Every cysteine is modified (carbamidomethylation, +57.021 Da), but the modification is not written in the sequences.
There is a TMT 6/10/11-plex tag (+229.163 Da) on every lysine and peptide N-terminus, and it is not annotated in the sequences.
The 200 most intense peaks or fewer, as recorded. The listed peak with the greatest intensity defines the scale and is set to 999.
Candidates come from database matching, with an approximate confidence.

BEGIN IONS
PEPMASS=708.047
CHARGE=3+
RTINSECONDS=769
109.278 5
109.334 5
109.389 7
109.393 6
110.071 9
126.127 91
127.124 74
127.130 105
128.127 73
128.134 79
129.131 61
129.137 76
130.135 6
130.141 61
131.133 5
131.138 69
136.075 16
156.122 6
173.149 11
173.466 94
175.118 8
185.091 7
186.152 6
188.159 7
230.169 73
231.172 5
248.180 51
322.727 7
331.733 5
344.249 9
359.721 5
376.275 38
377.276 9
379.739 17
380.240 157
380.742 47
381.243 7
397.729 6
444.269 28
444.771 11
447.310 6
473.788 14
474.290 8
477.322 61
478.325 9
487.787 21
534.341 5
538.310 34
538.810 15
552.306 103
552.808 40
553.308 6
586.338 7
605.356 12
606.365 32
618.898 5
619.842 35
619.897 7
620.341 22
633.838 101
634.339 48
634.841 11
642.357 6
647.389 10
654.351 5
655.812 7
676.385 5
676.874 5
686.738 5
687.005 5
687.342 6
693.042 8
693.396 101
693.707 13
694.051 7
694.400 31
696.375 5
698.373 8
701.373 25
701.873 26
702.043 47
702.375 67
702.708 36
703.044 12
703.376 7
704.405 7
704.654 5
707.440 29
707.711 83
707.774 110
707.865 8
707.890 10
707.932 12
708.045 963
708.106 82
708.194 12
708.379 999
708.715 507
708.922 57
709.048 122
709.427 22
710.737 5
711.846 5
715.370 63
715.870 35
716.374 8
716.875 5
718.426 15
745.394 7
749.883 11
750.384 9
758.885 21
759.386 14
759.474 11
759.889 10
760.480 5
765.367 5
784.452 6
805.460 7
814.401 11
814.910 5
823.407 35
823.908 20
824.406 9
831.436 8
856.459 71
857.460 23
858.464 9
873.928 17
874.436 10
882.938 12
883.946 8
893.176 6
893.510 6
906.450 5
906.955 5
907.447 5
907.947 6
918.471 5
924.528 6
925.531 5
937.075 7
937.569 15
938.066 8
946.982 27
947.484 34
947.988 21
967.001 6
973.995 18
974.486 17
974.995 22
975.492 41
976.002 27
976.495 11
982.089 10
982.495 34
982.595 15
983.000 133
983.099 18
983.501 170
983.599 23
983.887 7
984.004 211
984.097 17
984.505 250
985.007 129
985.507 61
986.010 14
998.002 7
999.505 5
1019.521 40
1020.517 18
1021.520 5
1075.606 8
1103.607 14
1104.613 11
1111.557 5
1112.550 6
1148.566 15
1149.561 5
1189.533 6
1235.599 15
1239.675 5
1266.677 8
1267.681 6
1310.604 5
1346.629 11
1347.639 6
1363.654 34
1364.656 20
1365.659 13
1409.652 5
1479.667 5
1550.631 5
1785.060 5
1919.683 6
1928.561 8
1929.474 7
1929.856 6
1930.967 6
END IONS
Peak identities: 126.127 (reporter); 127.124 (reporter); 127.130 (reporter); 128.127 (reporter); 128.134 (reporter); 129.131 (reporter); 129.137 (reporter); 130.135 (reporter); 130.141 (reporter); 131.133 (reporter); 131.138 (reporter); 136.075 (Y immonium); 230.169 (whole tag); 231.172 (whole tag M+1); 322.727 (b2(2+)); 376.275 (y1); 377.276 (y1 M+1); 380.240 (b3(2+)); 380.742 (b3(2+) M+1); 381.243 (b3(2+) M+2); 444.269 (b4(2+)); 444.771 (b4(2+) M+1); 477.322 (y2); 478.325 (y2 M+1); 487.787 (b5(2+)); 552.306 (b6(2+)); 552.808 (b6(2+) M+1); 553.308 (b6(2+) M+2); 606.365 (y3); 633.838 (b7(2+)); 634.339 (b7(2+) M+1); 634.841 (b7(2+) M+2); 693.396 (y4); 694.400 (y4 M+1); 702.043 (p-H2O(3+)); 702.375 (p-NH3(3+)); 702.708 (p-NH3(3+) M+1); 703.044 (p-NH3(3+) M+2); 703.376 (p-NH3(3+) M+3); 708.045 (p(3+)); 708.379 (p(3+) M+1); 708.715 (p(3+) M+2); 709.048 (p(3+) M+3); 715.370 (b8(2+)); 715.870 (b8(2+) M+1); 716.374 (b8(2+) M+2); 716.875 (b8(2+) M+3); 749.883 (b9-H2O(2+)); 750.384 (b9-H2O(2+) M+1); 758.885 (b9(2+)); 759.386 (b9(2+) M+1); 759.474 (b3); 759.889 (b9(2+) M+2); 760.480 (b3 M+1); 814.401 (b10-H2O(2+)); 814.910 (b10-H2O(2+) M+1); 823.407 (b10(2+)); 823.908 (b10(2+) M+1); 824.406 (b10(2+) M+2); 856.459 (y5); 857.460 (y5 M+1); 858.464 (y5 M+2); 873.928 (b11(2+)); 874.436 (b11(2+) M+1); 918.471 (y11(2+)); 1019.521 (y6); 1020.517 (y6 M+1); 1021.520 (y6 M+2); 1075.606 (a6); 1103.607 (b6); 1104.613 (b6 M+1); 1148.566 (y7); 1149.561 (y7 M+1); 1235.599 (y8); 1266.677 (b7); 1267.681 (b7 M+1); 1346.629 (y9-NH3); 1347.639 (y9-NH3 M+1); 1363.654 (y9); 1364.656 (y9 M+1); 1365.659 (y9 M+2)
Best hit: GKDQSEYYSETK
How sure: 99%
PTMs: only the fixed ones
Formula: C85[13C]12H151N18[15N]3O31
Intensity explained: 66%
Bond coverage: 11 of 11
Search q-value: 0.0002
Protein: Sterol-4-alpha-carboxylate 3-dehydrogenase ERG26, decarboxylating (CTHT_0009530, G0S0C5)
Location: 150-161
Neutral mass: 2121.119 Da
Order not shown by the fragments: none

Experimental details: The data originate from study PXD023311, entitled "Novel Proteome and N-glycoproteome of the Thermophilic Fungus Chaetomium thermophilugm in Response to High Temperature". Species: Thermochaetoides thermophila. The study asks how the thermophilic fungus Chaetomium thermophilum adapts to high temperature. Mycelia grown for 3 days at the minimum, optimum and maximum growth temperatures (30, 50 and 55 °C) were compared by TMT-labelled quantitative proteomics and HILIC-enriched N-glycoproteomics. Sample details: strain: CGMCC 3.17990; material: mycelium; medium: CCM medium; time: 3 days growth; temperature: 30, 50 and 55 °C mixed in one TMT set; fraction: 10. Digested with trypsin. Fragmentation was carried out by HCD, with Q Exactive Plus as the instrument.